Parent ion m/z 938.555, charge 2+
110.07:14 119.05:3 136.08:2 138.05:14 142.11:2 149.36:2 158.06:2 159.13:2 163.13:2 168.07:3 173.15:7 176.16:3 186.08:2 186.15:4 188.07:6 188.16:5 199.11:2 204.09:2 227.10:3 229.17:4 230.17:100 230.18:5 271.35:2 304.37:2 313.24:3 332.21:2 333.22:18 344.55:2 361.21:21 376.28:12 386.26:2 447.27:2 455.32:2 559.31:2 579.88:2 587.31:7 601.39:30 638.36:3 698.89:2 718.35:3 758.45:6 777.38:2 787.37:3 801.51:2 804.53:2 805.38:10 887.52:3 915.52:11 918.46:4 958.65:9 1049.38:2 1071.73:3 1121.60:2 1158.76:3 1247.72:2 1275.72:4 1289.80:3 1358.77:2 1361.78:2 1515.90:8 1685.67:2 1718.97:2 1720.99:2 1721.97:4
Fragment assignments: whole tag = 230.17 | a1 = 333.22 | b1 = 361.21 | y1 = 376.28 | a3 = 559.31 | y6 2+ = 579.88 | b3 = 587.31 | y3 = 601.39 | b7 2+ = 638.36 | b4 = 718.35 | y9 2+ = 758.45 | a5 = 777.38 | b5-H2O = 787.37 | b5 = 805.38 | int(PEMSIK(+229.16)) = 915.52 | b6 = 918.46 | y4 = 958.65 | y5 = 1071.73 | y6 = 1158.76 | a7 = 1247.72 | b7 = 1275.72 | y7 = 1289.80 | y9 = 1515.90
Peptide candidates:
1. (+229.16)-MPEMSIK(+229.16)PQK(+229.16) (99%)
Mods: a TMT 6/10/11-plex tag on the N-terminus, a TMT 6/10/11-plex tag on K7 and a TMT 6/10/11-plex tag on K10 | Intensity explained: 67% | Bonds covered: 7 of 9 | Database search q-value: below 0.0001 | Protein match: Neuroblast differentiation-associated protein AHNAK (AHNAK, Q09666) | Organism: Homo sapiens | Residues the ladder does not order: P2-E3, P8-Q9

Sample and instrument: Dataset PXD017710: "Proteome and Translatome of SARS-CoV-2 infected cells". The sample was obtained from Homo sapiens. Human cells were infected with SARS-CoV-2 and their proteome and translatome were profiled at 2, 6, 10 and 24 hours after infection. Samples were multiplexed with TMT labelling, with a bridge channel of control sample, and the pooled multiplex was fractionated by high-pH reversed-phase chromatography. Sample details: run type: fraction series; material: cells; fraction: 7. The protease used was trypsin. Acquisition: HCD on Q Exactive HF.